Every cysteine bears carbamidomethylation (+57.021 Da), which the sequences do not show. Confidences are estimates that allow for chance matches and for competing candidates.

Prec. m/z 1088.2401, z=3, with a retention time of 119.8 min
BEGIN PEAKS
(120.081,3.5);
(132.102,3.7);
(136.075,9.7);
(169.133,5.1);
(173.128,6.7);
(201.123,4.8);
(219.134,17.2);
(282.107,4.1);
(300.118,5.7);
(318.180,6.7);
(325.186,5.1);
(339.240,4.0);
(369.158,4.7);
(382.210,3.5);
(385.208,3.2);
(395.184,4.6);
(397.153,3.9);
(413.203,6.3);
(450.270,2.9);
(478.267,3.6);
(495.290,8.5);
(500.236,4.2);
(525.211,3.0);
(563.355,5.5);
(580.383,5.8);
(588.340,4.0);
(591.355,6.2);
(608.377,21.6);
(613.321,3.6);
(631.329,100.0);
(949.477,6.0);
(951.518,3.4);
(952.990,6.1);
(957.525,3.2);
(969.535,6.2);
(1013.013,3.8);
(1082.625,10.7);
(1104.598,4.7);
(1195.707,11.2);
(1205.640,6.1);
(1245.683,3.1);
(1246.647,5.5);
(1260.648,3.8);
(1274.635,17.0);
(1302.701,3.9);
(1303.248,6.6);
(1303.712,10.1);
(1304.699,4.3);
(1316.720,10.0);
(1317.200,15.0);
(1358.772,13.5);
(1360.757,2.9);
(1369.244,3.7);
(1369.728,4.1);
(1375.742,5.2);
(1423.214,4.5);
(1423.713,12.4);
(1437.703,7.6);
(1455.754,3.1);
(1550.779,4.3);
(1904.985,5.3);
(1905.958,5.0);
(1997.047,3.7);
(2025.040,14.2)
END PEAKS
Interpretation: LGPVQLPYTLLYPSSEEGLTFRGIPN[Deamidated]SISI (probable)
Modifications: deamidation on N26
Chemical formula: C151H236N34O46
Bonds covered: 13 of 29
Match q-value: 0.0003
Precursor neutral mass: 3261.698 Da
Peak assignments:
132.102,y1
219.134,y2
631.329,y6
957.525,y9
1104.598,y10
1205.640,y11
1375.742,y13
1904.985,y18
952.990,y18++
495.290,b5
608.377,b6
969.535,b9
1082.625,b10
1195.707,b11
1358.772,b12
1316.720,b24++
201.123,y2-H2O
613.321,y6-H2O
478.267,b5-NH3
591.355,b6-NH3
951.518,b9-H2O
580.383,a6
282.107,internal PN[Deamidated]S-H2O
300.118,internal PN[Deamidated]S
325.186,internal PVQ
382.210,internal GPVQ
413.203,internal IPN[Deamidated]S
500.236,internal PN[Deamidated]SIS
588.340,internal PYTLL
120.081,imm(F)
136.075,imm(Y)

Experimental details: Sample details: material: tempeh; extract: SDS lysate, S-Trap tryptic peptides. Proteolytic enzyme: trypsin. Precursors were fragmented using HCD; instrument: Orbitrap Exploris 480.